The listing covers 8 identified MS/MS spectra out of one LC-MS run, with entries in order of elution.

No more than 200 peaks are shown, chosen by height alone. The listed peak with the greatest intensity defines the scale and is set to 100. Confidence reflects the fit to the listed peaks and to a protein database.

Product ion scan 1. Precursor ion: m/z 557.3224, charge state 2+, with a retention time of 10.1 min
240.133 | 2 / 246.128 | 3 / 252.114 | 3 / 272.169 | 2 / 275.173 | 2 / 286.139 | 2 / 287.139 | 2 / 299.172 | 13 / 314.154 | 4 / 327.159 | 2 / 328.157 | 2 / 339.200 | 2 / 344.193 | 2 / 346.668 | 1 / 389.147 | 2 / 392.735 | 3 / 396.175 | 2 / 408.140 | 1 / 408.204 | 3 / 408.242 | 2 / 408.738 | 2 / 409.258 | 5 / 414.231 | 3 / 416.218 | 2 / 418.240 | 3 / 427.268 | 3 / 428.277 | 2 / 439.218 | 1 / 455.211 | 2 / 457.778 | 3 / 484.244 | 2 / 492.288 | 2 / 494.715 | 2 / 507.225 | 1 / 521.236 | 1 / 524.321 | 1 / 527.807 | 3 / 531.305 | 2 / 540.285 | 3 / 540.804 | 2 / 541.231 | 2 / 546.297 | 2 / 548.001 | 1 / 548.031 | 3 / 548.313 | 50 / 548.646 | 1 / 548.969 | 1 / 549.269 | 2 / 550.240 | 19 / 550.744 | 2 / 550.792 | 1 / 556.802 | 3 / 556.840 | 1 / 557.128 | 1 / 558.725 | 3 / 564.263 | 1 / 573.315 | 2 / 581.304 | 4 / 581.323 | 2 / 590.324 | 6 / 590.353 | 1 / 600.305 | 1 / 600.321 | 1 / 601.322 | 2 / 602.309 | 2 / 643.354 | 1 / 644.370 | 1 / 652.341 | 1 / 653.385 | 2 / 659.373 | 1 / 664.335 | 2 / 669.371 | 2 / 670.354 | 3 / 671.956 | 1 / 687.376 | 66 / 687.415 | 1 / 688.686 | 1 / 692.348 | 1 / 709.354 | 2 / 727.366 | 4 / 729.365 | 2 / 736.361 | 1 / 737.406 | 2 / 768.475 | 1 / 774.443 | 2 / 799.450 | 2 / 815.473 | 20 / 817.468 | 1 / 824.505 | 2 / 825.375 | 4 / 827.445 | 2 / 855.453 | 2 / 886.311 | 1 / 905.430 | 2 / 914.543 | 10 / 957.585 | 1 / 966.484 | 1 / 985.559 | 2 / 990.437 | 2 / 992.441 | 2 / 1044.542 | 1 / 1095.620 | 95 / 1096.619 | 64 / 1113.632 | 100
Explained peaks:
y5 590.324
y6 +P 687.376
y6++ 344.193
y7 +K 815.473
y7++ 408.242
y8 +V 914.543
y8++ 457.778
b3 +QAV 299.172
b4 +K 427.268
b5 +P 524.321
y6-H2O 669.371
y6-NH3 670.354
b4-H2O 409.258
b8-NH3++ 418.240
p-H2O++ 548.313
p 1113.632
Peptide matches: {"QAVKPTQVSR": "90%"}

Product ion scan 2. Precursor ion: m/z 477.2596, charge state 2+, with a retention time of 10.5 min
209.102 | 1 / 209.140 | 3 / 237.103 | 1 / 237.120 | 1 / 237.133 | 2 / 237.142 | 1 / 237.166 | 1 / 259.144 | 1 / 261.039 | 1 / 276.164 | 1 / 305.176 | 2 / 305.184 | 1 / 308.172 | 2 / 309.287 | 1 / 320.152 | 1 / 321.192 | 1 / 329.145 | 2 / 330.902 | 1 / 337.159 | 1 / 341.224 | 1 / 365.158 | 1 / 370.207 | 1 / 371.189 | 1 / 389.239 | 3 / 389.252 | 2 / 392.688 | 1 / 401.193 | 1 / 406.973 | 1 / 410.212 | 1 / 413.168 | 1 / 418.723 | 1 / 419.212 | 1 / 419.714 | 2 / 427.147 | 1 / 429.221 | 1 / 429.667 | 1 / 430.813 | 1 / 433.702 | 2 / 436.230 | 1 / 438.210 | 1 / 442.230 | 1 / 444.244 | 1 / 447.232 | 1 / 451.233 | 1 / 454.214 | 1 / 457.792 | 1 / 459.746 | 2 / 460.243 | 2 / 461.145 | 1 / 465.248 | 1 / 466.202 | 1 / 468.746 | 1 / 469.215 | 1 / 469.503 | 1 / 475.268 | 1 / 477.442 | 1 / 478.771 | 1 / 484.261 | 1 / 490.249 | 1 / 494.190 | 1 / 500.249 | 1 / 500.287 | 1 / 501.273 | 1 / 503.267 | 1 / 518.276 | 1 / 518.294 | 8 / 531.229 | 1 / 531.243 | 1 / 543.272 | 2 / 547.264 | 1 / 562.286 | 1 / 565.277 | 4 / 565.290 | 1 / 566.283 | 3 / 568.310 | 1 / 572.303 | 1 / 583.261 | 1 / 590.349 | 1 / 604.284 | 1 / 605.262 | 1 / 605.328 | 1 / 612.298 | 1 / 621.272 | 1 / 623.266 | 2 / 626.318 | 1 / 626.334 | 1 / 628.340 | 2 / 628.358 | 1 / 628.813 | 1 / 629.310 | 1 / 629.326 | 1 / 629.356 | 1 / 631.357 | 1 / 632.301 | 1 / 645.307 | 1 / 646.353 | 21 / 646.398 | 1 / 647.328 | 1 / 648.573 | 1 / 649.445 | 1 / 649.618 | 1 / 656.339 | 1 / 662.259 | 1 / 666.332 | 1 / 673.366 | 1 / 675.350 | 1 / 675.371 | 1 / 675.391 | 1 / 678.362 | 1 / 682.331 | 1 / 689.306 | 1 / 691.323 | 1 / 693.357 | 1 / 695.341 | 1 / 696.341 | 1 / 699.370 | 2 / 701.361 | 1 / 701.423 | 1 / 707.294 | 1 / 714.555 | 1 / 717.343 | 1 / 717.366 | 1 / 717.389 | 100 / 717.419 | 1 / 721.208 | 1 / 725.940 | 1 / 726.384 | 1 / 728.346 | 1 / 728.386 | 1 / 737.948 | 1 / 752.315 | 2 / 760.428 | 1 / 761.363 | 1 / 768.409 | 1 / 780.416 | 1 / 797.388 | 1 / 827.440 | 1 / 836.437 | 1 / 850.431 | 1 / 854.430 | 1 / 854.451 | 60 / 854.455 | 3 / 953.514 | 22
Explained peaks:
y2 +TR 276.164
y3 +L 389.252
y4 +E 518.294
y5 +Q 646.353
y6 +A 717.389
y7 +H 854.451
b2 +VH 237.133
b3 +A 308.172
b4 +Q 436.230
b5 +E 565.277
b6 +L 678.362
y2-NH3 259.144
y4-H2O 500.287
y4-NH3 501.273
y5-H2O 628.340
y5-NH3 629.326
y7-H2O 836.437
y7-H2O++ 418.723
b5-H2O 547.264
a2 209.140
p-NH3++ 468.746
p 953.514
int HA 209.102
int AQE 329.145
int AQEL 442.230
int HAQE 466.202
b5 M+1 566.283
Peptide matches: {"VHAQELTR": "99%"}

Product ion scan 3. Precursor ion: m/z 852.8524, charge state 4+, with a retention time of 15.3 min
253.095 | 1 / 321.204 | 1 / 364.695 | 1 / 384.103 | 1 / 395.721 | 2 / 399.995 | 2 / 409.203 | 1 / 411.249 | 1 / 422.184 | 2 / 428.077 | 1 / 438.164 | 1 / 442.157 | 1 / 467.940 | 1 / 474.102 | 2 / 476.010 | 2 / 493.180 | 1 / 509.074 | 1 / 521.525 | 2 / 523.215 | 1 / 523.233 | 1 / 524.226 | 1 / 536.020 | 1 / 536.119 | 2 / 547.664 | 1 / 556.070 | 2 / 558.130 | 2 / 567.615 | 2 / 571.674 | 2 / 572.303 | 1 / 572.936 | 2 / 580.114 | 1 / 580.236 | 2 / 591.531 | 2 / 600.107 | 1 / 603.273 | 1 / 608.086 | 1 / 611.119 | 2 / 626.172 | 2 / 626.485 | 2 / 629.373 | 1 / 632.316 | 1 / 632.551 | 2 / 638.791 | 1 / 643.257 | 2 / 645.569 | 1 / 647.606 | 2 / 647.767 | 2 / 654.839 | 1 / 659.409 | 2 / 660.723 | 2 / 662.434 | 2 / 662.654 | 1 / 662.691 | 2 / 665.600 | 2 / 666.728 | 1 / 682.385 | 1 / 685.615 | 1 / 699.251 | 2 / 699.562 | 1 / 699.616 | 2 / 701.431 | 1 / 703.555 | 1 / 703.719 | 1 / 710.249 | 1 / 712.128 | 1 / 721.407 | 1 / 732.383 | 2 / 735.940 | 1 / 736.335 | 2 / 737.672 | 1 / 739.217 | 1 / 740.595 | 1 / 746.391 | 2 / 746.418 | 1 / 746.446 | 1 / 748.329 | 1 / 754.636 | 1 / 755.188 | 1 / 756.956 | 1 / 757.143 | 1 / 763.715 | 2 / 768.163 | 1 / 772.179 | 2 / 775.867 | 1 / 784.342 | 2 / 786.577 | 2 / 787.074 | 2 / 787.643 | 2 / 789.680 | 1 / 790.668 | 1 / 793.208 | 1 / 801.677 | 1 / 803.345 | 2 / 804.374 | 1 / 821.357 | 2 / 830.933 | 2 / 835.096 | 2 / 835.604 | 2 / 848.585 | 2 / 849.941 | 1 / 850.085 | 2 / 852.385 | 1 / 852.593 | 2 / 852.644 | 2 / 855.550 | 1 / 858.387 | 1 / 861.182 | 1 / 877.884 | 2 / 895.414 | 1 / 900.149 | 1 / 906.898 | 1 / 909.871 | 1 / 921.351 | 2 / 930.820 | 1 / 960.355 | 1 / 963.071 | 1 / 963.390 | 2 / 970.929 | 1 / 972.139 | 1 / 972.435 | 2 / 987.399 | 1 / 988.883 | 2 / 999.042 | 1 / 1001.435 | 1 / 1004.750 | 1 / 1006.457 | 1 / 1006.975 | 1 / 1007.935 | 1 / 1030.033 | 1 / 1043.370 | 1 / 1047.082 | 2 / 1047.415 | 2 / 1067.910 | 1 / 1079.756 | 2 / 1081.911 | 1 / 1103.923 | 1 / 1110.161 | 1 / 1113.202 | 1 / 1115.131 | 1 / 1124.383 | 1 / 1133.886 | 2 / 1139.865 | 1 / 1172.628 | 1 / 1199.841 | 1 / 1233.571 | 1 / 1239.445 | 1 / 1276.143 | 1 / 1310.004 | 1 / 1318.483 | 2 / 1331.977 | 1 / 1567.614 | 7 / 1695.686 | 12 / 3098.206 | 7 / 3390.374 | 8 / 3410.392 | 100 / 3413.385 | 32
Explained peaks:
y3 +VHR 411.249
y6 +PTH 746.418
y11++ 638.791
y15++ 877.884
y17++ +VS 970.929
y18++ +A 1006.457
y31++++ 835.096
b6 523.233
b11 1043.370
b14++ +C[Carbamidomethyl]GH 699.251
b16 +AV 1567.614
b16+++ 523.215
b24++ 1239.445
b26++ +GQ 1331.977
y5-NH3 632.316
p-NH3++++ 848.585
Peptide matches: {"AGAAHDGTC[Carbamidomethyl]SDC[Carbamidomethyl]GHAVSGNFC[Carbamidomethyl]ANC[Carbamidomethyl]GQPTHVHR": "90%"}

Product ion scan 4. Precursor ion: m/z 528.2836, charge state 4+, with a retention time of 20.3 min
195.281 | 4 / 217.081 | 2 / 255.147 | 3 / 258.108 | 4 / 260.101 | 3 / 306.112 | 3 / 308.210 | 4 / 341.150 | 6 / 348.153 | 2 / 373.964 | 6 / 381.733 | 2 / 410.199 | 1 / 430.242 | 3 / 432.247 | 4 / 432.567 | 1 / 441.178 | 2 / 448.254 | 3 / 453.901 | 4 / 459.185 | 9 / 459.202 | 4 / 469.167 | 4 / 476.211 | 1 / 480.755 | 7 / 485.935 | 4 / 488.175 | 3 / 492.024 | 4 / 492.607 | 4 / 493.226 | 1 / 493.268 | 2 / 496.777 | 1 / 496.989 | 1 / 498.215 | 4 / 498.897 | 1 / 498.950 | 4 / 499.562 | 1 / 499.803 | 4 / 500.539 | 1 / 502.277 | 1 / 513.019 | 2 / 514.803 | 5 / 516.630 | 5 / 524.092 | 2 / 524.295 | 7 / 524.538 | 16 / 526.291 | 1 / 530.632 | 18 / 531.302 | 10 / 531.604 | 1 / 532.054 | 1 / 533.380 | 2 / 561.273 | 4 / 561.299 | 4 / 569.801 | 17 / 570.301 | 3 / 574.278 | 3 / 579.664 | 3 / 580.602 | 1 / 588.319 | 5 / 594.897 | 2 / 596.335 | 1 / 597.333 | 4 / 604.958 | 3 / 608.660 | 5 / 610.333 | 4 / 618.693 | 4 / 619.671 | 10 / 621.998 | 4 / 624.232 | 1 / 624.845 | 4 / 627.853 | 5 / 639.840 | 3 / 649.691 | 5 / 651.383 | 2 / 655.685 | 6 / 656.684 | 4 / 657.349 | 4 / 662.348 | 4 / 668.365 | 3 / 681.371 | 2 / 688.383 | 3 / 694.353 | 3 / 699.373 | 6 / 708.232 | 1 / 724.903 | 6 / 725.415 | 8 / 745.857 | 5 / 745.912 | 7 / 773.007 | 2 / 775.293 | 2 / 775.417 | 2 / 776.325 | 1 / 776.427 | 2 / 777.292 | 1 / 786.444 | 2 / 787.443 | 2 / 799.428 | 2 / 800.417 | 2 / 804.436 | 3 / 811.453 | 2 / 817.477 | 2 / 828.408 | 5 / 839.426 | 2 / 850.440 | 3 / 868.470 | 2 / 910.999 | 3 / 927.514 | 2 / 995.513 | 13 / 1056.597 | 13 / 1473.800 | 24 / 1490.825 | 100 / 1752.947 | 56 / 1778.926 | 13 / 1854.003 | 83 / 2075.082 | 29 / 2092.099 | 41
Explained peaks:
y4 430.242
y7 +PTA 699.373
y8 +E 828.408
y11++ +PGR 569.801
y14 +PVR 1490.825
y14++ 745.912
y15+++ +V 530.632
y16 +Y 1752.947
y17 +T 1854.003
y17++ 927.514
y2-NH3 255.147
y7-H2O 681.371
y11-NH3++ 561.299
y13-H2O++ 688.383
y14-NH3 1473.800
y15-H2O++ 786.444
y16-NH3++ 868.470
b3-NH3 341.150
b9-H2O++ 526.291
y11++ M+1 570.301
Peptide matches: {"QQTYVPVRPGREPTASAPR": "90%"}

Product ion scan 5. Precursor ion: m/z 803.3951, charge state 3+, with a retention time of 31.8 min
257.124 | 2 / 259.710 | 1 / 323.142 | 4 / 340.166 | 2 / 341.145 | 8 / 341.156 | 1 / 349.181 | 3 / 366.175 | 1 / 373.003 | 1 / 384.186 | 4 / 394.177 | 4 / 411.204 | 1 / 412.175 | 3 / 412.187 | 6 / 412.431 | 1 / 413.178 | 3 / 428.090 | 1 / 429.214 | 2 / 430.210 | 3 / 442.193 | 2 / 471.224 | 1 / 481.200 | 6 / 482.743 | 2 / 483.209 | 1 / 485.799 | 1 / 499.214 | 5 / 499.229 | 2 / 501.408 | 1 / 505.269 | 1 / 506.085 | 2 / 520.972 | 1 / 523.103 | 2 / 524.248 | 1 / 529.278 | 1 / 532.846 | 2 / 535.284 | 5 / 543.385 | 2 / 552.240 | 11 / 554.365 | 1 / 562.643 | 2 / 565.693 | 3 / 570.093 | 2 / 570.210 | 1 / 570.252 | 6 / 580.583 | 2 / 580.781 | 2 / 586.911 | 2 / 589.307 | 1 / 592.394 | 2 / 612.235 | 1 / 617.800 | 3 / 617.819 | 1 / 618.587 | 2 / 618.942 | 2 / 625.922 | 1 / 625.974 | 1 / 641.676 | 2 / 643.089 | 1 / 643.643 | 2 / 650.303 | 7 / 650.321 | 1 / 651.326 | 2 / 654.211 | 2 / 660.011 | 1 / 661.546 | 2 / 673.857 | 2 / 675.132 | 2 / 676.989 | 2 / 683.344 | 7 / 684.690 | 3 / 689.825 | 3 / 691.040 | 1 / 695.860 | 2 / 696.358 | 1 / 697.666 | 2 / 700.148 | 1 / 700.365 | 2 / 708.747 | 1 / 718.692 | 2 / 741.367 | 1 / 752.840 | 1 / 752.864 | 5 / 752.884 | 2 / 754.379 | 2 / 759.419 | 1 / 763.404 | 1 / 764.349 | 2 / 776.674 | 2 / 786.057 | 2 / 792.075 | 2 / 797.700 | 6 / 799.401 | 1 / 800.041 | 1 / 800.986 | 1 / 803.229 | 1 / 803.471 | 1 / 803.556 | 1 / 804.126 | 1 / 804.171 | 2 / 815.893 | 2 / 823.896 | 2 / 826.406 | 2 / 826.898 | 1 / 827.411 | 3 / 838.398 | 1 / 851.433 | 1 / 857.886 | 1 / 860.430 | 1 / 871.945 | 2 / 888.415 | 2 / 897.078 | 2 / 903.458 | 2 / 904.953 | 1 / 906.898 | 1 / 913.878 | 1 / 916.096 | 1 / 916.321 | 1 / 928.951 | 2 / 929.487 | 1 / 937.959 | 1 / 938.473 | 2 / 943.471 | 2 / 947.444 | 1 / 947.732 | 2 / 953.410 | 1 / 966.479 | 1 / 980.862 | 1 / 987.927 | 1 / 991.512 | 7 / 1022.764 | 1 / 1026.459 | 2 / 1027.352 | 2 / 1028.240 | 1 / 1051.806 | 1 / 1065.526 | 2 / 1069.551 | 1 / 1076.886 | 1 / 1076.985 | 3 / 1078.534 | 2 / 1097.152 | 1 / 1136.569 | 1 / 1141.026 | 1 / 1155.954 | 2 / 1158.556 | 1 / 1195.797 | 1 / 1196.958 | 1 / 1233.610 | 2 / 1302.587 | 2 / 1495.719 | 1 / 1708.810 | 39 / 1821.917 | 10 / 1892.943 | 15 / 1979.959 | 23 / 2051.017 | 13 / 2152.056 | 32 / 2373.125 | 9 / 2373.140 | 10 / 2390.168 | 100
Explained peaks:
y3 +SSR 349.181
y5 +SV 535.284
y6 +D 650.303
y7 +L 763.404
y9++ +NS 482.743
y11 +TA 1136.569
y12 +P 1233.610
y14++ +DR 752.864
y15++ +F 826.406
y16 +G 1708.810
y17 +L 1821.917
y18 +A 1892.943
y19 +S 1979.959
y20 +A 2051.017
y21 +T 2152.056
b2 +QQ 257.124
b4 +TA 429.214
b7 +SAL 700.365
y9-NH3 947.444
y18-H2O++ 937.959
y18-NH3++ 938.473
b3-H2O 340.166
b3-NH3 341.145
b4-H2O 411.204
b4-NH3 412.187
b5-NH3 499.214
b6-NH3 570.252
b7-NH3 683.344
b11-NH3 1158.556
b18-NH3++ 928.951
b21-NH3++ 1065.526
int PTAN 384.186
Peptide matches: {"QQTASALGFDRPTANSLDSVSSR": "99%"}

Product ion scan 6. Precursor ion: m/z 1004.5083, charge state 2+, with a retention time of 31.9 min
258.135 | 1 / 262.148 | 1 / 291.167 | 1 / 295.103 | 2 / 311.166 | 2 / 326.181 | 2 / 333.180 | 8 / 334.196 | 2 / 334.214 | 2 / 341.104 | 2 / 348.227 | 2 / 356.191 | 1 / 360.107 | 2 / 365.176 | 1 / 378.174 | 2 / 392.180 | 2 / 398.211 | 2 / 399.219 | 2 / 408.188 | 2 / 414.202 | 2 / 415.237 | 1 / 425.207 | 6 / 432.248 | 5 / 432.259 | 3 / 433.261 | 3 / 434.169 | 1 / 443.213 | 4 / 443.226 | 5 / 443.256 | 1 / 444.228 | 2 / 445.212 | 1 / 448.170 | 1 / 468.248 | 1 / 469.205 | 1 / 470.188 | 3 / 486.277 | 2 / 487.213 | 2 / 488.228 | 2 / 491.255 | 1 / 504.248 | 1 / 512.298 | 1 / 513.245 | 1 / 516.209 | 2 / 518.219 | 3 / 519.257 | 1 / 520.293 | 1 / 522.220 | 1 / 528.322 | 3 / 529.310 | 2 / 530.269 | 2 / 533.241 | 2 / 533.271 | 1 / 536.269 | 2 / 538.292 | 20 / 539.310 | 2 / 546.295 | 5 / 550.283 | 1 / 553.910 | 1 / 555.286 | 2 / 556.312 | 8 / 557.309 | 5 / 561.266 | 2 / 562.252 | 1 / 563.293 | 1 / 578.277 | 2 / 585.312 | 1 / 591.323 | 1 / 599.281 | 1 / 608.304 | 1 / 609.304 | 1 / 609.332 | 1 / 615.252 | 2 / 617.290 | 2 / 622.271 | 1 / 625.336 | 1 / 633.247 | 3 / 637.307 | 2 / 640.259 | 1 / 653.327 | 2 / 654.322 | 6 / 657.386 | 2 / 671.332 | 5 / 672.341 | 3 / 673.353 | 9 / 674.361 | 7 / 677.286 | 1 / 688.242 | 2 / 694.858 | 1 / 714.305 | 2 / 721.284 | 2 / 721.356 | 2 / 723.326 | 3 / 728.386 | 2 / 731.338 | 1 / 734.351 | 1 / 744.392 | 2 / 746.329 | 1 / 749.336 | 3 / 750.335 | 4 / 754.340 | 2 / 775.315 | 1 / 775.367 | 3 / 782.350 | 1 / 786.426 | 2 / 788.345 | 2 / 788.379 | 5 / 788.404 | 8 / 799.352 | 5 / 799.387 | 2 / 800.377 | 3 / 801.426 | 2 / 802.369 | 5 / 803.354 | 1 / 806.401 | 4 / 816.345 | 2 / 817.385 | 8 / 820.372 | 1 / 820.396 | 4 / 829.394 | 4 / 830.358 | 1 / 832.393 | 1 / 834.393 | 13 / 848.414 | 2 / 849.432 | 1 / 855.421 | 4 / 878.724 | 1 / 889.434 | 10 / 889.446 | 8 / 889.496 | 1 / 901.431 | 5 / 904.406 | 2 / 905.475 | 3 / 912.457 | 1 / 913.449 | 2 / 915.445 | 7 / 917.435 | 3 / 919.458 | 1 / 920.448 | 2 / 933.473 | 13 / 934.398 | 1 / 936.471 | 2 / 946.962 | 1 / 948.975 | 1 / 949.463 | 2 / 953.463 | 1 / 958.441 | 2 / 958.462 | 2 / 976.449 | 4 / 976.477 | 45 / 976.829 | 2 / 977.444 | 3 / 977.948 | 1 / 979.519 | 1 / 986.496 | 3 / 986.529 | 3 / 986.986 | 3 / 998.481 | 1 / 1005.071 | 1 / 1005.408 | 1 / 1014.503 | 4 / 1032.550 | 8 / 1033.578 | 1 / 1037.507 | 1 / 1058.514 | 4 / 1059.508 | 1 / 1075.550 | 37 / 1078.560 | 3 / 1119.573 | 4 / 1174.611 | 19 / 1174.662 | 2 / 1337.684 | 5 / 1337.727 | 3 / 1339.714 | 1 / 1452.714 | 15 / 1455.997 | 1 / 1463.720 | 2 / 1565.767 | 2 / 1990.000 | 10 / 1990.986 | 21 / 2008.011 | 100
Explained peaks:
y2 +SR 262.148
y4 +VA 432.259
y5 +N 546.295
y7 +NQ 788.404
y8 +T 889.446
y9 +S 976.477
y10 +V 1075.550
y11 +V 1174.611
y12 +Y 1337.684
y13 +D 1452.714
y14 +I 1565.767
y16++ +GS 855.421
y17++ +N 912.457
b4 356.191
b5 +S 443.226
b6 +I 556.312
b7 +D 671.332
b8 +Y 834.393
b9 +V 933.473
b10 +V 1032.550
b11 +S 1119.573
y4-NH3 415.237
y9-H2O 958.462
y10-NH3 1058.514
b5-H2O 425.207
b6-H2O 538.292
b7-H2O 653.327
b7-NH3 654.322
b8-NH3 817.385
b9-H2O 915.445
a8 806.401
a9 905.475
p 2008.011
int IDY 392.180
b5 M+1 444.228
b7 M+1 672.341
Peptide matches: {"LANGSIDYVVSTNQNVASR": "99%"}

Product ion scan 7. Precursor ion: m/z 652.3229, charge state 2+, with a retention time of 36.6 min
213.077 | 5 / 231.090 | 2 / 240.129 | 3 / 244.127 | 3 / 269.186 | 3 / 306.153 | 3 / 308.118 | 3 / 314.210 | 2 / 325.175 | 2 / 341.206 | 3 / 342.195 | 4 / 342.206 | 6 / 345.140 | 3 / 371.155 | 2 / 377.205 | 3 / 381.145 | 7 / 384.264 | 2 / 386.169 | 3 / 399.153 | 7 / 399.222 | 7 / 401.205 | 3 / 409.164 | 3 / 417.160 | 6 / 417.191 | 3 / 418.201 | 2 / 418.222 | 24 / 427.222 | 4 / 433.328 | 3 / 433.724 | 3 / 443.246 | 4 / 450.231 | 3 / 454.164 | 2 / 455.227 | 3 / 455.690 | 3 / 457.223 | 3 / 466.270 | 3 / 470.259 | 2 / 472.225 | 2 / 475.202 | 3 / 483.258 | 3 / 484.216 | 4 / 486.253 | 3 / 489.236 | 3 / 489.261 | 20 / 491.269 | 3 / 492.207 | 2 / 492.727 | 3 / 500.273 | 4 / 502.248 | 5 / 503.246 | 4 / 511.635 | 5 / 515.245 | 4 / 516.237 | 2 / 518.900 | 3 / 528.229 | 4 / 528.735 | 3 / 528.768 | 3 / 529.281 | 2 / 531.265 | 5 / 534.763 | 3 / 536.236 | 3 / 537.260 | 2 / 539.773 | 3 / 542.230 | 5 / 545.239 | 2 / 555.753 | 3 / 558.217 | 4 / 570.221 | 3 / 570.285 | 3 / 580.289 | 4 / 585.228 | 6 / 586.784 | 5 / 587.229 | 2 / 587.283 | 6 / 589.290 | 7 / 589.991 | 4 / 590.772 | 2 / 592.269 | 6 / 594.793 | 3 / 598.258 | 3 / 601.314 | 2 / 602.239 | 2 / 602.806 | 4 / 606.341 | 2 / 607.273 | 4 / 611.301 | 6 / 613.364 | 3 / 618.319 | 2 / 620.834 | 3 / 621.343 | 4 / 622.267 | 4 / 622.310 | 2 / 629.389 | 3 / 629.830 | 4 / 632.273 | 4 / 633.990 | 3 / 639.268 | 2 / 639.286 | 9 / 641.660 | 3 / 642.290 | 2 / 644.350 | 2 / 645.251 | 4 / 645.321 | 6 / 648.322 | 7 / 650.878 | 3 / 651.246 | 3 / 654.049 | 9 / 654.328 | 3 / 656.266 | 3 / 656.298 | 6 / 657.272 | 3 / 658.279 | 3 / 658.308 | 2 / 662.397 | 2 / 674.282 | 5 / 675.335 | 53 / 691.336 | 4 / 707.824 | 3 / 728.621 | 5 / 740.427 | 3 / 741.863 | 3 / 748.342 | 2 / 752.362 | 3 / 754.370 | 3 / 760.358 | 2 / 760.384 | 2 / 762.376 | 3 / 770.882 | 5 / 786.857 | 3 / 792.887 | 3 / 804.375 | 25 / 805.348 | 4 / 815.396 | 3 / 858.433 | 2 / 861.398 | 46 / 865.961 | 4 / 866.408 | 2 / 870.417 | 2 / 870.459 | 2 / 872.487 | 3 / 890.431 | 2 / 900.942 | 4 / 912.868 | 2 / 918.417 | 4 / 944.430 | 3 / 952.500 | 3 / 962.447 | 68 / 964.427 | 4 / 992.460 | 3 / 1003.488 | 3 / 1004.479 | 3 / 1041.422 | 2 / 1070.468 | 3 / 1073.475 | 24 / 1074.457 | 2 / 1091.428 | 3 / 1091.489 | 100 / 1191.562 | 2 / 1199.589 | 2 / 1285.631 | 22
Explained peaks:
y3 +GWR 418.222
y4 +A 489.261
y5 +W 675.335
y6 +E 804.375
y7 +G 861.398
y8 +T 962.447
y9 +E 1091.489
b3 +LVE 342.206
b4 +T 443.246
b5 +G 500.273
b7 +EW 815.396
y4-NH3 472.225
y5-NH3 658.308
y8-H2O 944.430
y9-H2O 1073.475
y9-NH3 1074.457
y10-H2O++ 586.784
b6-H2O 611.301
a3 314.210
int ETGE 417.160
y10-H2O++ M+1 587.283
Peptide matches: {"LVETGEWAGWR": "99%"}

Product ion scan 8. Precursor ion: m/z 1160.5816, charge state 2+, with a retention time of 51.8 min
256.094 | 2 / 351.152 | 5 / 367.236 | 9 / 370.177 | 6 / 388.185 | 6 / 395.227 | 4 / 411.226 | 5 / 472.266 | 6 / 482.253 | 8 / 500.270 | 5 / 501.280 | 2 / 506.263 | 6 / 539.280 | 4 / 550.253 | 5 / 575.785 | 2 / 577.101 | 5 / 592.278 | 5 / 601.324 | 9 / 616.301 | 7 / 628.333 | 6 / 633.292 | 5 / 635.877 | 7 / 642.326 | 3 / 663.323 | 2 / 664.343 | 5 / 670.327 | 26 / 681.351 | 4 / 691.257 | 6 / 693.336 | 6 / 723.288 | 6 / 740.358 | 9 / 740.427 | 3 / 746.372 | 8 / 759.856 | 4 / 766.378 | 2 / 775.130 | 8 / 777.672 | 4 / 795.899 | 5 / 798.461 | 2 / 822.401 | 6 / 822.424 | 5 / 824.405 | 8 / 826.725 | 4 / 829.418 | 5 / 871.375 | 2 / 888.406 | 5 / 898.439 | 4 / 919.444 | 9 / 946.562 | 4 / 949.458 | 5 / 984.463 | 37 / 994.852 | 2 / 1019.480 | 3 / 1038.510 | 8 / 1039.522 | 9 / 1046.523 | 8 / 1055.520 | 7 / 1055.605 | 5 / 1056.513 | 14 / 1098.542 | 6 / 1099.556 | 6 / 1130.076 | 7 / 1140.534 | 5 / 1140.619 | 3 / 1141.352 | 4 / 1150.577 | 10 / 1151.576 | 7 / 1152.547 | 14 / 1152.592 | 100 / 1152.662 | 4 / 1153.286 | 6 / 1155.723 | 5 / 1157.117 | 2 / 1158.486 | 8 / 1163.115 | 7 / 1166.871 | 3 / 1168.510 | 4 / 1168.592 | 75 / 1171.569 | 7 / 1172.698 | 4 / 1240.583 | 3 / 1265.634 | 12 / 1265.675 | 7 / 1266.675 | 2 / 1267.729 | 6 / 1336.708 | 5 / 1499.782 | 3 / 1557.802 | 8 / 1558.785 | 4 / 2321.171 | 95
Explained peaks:
y10 1152.592
y11 +I 1265.675
y12 +A 1336.708
y13 +Y 1499.782
y15++ +TG 829.418
y19++ 1046.523
b5 500.270
b6 +Y 663.323
b9 +TGY 984.463
b10 +A 1055.520
b11 +I 1168.592
b12 +P 1265.634
y9-NH3 1038.510
b5-H2O 482.253
b7-H2O 746.372
b11-H2O 1150.577
b11-H2O M+1 1151.576
y11 M+1 1266.675
Peptide matches: {"LDSAIYTGYAIPPYYDSLIGK": "90%"}

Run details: The sample was taken from Caulobacter vibrioides NA1000. Digestion enzyme: trypsin. Data were collected on timsTOF Pro.